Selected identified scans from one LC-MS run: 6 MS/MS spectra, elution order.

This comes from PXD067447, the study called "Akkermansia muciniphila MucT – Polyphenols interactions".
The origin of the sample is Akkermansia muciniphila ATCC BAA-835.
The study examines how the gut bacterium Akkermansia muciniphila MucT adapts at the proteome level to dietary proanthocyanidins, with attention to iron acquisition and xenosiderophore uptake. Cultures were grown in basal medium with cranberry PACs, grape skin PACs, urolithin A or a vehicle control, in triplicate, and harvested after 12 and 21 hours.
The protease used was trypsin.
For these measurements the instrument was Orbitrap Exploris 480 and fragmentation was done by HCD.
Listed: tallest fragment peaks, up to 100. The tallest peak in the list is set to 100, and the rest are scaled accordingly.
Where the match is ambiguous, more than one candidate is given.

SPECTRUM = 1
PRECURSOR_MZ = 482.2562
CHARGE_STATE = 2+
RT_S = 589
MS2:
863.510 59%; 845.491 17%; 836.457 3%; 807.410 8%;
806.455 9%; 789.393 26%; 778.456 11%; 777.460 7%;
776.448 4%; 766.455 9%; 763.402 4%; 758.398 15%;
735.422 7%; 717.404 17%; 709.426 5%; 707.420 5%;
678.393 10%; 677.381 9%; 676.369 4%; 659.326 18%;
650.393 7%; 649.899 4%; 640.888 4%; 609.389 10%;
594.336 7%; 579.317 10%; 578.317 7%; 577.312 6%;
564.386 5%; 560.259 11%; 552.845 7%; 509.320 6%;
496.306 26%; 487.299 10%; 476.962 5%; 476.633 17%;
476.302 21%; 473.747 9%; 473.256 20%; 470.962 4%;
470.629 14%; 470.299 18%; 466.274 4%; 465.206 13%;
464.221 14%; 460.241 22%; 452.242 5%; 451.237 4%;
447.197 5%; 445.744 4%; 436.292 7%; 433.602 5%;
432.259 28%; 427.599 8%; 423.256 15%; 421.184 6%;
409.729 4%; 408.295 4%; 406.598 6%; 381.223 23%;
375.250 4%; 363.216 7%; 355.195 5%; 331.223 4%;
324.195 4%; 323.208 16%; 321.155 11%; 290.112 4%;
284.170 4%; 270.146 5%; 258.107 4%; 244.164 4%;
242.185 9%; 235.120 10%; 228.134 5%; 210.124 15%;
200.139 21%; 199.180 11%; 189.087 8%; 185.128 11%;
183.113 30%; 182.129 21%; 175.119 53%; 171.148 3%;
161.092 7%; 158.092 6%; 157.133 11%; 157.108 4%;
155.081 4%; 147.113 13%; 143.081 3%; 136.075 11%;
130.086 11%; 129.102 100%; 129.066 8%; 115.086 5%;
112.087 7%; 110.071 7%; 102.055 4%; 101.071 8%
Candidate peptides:
* TSVVRMDR (fairly confident, 95%)
Peak labels:
| m/z | ion |
|---|---|
| 175.119 | y1 |
| 789.393 | b7 |
| 473.256 | precursor-H2O 2+ |
| 659.326 | y5-NH3 |
| 758.398 | y6-NH3 |
| 560.259 | y4-NH3 |
| 473.747 | precursor-NH3 2+ |
| 189.087 | b2 |
| 112.087 | imm R-NH3 |
| 161.092 | a2 |
| 158.092 | y1-NH3 |
| 421.184 | y3 |
| 270.146 | b3-H2O |
| 157.108 | y1-H2O |
Probable second peptide in the scan: GAEIQYKR, charge 2, m/z 482.76; its peaks: b2 129.066, b3 258.107, y3 466.274, y4 594.336, y5 707.420

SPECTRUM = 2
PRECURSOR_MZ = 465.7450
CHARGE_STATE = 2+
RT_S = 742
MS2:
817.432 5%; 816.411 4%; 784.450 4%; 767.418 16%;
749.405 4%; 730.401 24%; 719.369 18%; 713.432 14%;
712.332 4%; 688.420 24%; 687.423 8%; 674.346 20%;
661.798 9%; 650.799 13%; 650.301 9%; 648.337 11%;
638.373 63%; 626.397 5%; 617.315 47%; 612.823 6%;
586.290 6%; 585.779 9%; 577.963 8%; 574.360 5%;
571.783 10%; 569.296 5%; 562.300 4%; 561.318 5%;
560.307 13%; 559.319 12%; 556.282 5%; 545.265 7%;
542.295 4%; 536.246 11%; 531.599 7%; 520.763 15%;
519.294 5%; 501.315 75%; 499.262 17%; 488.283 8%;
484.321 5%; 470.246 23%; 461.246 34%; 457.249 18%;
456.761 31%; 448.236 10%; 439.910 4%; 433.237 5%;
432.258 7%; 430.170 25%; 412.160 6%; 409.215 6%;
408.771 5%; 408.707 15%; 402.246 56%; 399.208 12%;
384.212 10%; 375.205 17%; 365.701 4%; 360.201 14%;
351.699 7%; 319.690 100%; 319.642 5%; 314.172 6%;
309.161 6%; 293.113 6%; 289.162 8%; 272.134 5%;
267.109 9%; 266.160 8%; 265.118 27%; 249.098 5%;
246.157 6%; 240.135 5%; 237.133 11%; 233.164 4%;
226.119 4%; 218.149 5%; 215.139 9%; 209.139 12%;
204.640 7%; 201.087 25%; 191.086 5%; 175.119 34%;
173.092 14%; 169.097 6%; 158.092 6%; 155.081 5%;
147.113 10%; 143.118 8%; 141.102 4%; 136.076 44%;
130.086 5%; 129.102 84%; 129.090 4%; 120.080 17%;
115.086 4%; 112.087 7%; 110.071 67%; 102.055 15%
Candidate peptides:
* AEIFASHR (fairly confident, 95%)
Peak labels:
| m/z | ion |
|---|---|
| 110.071 | imm H |
| 617.315 | y5 |
| 175.119 | y1 |
| 201.087 | b2 |
| 730.401 | y6 |
| 470.246 | y4 |
| 120.080 | imm F |
| 102.055 | imm E |
| 173.092 | a2 |
| 399.208 | y3 |
| 112.087 | imm R-NH3 |
| 309.161 | y5 2+ |
| 158.092 | y1-NH3 |
| 314.172 | b3 |
| 365.701 | y6 2+ |

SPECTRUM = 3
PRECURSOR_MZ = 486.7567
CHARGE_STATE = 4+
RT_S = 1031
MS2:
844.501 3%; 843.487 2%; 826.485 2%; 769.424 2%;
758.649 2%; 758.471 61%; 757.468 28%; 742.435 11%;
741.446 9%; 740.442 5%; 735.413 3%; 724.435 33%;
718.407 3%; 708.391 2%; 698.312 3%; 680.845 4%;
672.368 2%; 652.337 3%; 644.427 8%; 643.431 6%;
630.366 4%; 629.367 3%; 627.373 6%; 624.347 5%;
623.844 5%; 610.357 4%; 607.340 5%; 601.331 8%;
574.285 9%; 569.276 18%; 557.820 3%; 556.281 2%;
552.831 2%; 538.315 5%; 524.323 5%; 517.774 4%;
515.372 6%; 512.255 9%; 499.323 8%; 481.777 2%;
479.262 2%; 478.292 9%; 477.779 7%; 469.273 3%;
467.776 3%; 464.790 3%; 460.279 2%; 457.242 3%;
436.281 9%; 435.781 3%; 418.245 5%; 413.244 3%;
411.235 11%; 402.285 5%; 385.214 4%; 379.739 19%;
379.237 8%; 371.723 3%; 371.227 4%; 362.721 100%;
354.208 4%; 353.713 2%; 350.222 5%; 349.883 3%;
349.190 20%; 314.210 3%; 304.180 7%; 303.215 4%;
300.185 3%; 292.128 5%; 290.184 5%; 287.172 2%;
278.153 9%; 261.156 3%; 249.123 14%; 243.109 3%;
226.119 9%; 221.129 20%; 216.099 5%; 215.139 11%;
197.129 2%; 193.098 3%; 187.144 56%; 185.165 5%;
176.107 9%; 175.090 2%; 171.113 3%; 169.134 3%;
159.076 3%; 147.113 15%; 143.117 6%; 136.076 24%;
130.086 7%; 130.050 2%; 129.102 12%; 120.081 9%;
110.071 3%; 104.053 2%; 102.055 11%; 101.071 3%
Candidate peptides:
* IVHEQKVAGLGNEGYAMK (confident, 99%)
Peak labels:
| m/z | ion |
|---|---|
| 136.076 | imm Y |
| 349.190 | y3 |
| 569.276 | y5 |
| 147.113 | y1 |
| 129.102 | y1-H2O |
| 102.055 | imm E |
| 512.255 | y4 |
| 278.153 | y2 |
| 130.086 | y1-NH3 |
| 624.347 | b12 2+ iso1 |
| 350.222 | b3 |
| 538.315 | b10 2+ |
| 185.165 | a2 |
| 623.844 | b12 2+ |
| 698.312 | y6 |
| 735.413 | b6 |
| 110.071 | imm H |
| 101.071 | imm Q |
| 557.820 | b11-H2O 2+ |
| 104.053 | imm M |
| 481.777 | b9 2+ |
| 556.281 | b16 3+ |
| 479.262 | b4 |

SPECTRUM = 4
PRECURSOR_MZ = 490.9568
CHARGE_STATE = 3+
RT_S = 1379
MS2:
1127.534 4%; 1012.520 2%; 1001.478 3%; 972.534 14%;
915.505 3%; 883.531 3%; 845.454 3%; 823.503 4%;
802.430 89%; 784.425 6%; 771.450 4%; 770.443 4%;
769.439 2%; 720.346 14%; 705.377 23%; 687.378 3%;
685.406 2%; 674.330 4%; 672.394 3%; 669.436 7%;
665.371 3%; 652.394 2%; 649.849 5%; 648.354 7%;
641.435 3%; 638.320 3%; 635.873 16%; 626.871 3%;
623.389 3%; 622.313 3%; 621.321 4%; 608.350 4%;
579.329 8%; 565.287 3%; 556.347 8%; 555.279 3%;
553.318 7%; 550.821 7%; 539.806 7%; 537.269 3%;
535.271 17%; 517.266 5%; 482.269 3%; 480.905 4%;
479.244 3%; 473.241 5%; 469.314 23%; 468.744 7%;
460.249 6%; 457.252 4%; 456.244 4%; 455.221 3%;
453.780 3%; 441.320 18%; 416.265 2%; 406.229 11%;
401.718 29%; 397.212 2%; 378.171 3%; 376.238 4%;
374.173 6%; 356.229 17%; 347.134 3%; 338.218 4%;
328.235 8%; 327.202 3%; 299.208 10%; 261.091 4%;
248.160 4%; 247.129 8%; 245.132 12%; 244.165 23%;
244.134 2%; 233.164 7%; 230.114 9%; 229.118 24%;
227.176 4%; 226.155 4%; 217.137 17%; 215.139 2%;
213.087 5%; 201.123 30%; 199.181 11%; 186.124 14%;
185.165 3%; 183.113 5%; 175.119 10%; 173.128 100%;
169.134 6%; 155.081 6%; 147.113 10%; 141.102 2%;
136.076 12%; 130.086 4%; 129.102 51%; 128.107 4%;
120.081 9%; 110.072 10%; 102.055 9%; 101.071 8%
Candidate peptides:
* TVIGKGIPGIEGTTK (confident, 99%)
Peak labels:
| m/z | ion |
|---|---|
| 173.128 | a2 |
| 802.430 | y8 |
| 129.102 | y1-H2O |
| 201.123 | b2 |
| 401.718 | y8 2+ |
| 705.377 | y7 |
| 356.229 | internal-IGKG |
| 535.271 | y5 |
| 635.873 | y13 2+ |
| 972.534 | y10 |
| 186.124 | internal-GK |
| 406.229 | y4 |
| 147.113 | y1 |
| 299.208 | internal-IGK |
| 102.055 | imm E |
| 556.347 | b6 |
| 579.329 | y12 2+ |
| 550.821 | y11 2+ |
| 553.318 | b12-NH3 2+ |
| 648.354 | y6 |
| 784.425 | y8-H2O |
| 155.081 | internal-PG |
| 517.266 | y5-H2O |
| 183.113 | b2-H2O |
| 248.160 | y2 |
| 130.086 | y1-NH3 |
| 823.503 | b9 |
| 555.279 | internal-PGIEGT |
| 915.505 | y9 |
| 626.871 | y13-H2O 2+ |
| 685.406 | y14 2+ |

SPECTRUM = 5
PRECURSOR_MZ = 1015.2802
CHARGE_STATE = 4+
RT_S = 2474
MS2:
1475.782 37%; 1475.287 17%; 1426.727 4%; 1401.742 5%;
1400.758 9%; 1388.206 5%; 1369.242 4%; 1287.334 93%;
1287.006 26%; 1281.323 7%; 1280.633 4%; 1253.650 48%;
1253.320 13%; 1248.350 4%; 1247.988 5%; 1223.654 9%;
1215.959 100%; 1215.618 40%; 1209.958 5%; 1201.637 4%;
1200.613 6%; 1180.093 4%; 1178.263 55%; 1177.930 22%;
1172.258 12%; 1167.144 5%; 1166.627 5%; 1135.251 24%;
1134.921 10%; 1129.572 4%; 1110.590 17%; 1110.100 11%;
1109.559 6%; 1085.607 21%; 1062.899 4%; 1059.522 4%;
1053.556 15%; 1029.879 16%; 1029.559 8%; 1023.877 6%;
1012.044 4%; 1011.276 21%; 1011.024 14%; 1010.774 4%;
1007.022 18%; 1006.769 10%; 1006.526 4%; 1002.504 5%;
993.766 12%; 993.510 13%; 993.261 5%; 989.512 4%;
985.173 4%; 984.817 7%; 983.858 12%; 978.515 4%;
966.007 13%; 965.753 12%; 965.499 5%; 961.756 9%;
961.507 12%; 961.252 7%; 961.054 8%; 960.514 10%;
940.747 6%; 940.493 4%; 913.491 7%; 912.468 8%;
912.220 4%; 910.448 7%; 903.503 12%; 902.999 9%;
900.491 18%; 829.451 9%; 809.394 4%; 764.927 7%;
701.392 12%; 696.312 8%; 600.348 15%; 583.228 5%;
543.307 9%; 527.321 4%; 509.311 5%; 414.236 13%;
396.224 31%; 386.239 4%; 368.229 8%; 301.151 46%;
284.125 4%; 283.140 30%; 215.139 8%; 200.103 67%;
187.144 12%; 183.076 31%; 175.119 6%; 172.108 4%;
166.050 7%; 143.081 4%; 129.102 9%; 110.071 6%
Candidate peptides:
* AQTIIENCVHPDYKNILWDYLKLSDGKAQTPQSIR (confident, 99%)
Peak labels:
| m/z | ion |
|---|---|
| 1215.959 | y31 3+ iso1 |
| 1287.334 | y33 3+ iso1 |
| 200.103 | b2 |
| 1178.263 | y30 3+ iso1 |
| 1253.650 | y32 3+ iso1 |
| 301.151 | b3 |
| 1215.618 | y31 3+ |
| 1475.782 | y25 2+ iso1 |
| 183.076 | b2-NH3 |
| 396.224 | b4-H2O |
| 283.140 | b3-H2O |
| 1287.006 | y33 3+ |
| 1135.251 | y29 3+ iso1 |
| 1177.930 | y30 3+ |
| 1085.607 | y10 |
| 1011.276 | precursor-NH3 4+ iso1 |
| 900.491 | y8 |
| 1475.287 | y25 2+ |
| 1053.556 | y18 2+ |
| 600.348 | y5 |
| 1011.024 | precursor-NH3 4+ |
| 414.236 | b4 |
| 1253.320 | y32 3+ |
| 966.007 | y33 4+ iso2 |
| 903.503 | y16 2+ iso1 |
| 983.858 | y25 3+ |
| 701.392 | y6 |
| 187.144 | internal-TI-CO |
| 965.753 | y33 4+ iso1 |
| 1110.100 | y19 2+ |
| 1134.921 | y29 3+ |
| 960.514 | y17 2+ |
| 1400.758 | y13 |
| 543.307 | y10 2+ |
| 1223.654 | y21 2+ |
| 829.451 | y7 |
| 902.999 | y16 2+ |
| 215.139 | internal-TI |
| 764.927 | y14 2+ |
| 175.119 | y1 |
| 1109.559 | b10 |
| 110.071 | imm H |
| 1166.627 | y20 2+ |
| 965.499 | y33 4+ |
| 509.311 | b5-H2O |
| 1010.774 | precursor-H2O 4+ |
| 1369.242 | y23 2+ |
| 284.125 | b3-NH3 |
| 527.321 | b5 |
| 386.239 | a4 |
| 172.108 | a2 |

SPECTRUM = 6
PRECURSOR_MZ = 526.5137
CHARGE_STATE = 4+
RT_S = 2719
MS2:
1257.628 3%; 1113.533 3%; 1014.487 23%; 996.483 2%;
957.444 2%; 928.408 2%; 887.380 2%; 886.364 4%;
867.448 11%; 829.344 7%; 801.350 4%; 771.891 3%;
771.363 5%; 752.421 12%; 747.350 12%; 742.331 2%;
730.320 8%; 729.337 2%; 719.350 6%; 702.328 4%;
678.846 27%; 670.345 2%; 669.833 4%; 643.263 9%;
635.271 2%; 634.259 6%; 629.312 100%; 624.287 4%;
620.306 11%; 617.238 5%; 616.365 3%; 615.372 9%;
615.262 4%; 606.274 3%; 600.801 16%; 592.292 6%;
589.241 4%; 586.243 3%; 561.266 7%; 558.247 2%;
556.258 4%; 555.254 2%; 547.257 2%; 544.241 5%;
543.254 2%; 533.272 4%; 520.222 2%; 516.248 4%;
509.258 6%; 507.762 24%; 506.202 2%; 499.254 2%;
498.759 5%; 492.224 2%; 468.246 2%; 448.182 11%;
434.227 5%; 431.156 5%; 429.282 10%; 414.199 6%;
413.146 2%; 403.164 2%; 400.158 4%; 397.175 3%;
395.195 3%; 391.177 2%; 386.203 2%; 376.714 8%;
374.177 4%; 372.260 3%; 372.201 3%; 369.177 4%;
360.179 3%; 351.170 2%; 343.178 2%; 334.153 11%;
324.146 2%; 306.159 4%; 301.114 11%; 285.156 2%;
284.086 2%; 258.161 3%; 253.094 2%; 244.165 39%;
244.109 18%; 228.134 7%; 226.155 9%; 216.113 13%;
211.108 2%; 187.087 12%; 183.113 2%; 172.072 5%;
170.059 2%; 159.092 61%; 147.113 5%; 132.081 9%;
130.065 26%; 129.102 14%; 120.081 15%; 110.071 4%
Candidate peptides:
* INGEFWVGWFDHWGKPK (confident, 99%)
Peak labels:
| m/z | ion |
|---|---|
| 629.312 | y10 2+ |
| 159.092 | imm W |
| 244.165 | y2 |
| 678.846 | y11 2+ |
| 507.762 | y8 2+ |
| 244.109 | internal-GW |
| 600.801 | y9 2+ |
| 120.081 | imm F |
| 129.102 | y1-H2O |
| 216.113 | internal-GW-CO |
| 747.350 | b6 |
| 752.421 | y6 |
| 448.182 | internal-NGEF |
| 867.448 | y7 |
| 301.114 | internal-NGE |
| 620.306 | y10-H2O 2+ |
| 334.153 | internal-FW |
| 429.282 | y4 |
| 226.155 | y2-H2O |
| 730.320 | b6-NH3 |
| 376.714 | y6 2+ |
| 561.266 | b5 |
| 228.134 | b2 |
| 592.292 | y9-NH3 2+ |
| 509.258 | internal-HWGK |
| 414.199 | b4 |
| 719.350 | a6 |
| 147.113 | y1 |
| 498.759 | y8-H2O 2+ |
| 172.072 | internal-NG |
| 434.227 | y7 2+ |
| 544.241 | b5-NH3 |
| 306.159 | internal-FW-CO |
| 533.272 | a5 |
| 110.071 | imm H |
| 372.201 | internal-WGK |
| 586.243 | internal-WFDH |
| 397.175 | b4-NH3 |
| 771.891 | y12 2+ |
| 372.260 | y3 |
| 1257.628 | y10 |
| 499.254 | y8-NH3 2+ |
| 729.337 | b6-H2O |
| 324.146 | internal-HW |
| 386.203 | a4 |
| 520.222 | internal-GEFW |
| 253.094 | internal-DH |
| 285.156 | b3 |
| 343.178 | internal-WVG |
| 391.177 | internal-GWF |
| 543.254 | b5-H2O |
| 506.202 | internal-GWFD |
| 211.108 | b2-NH3 |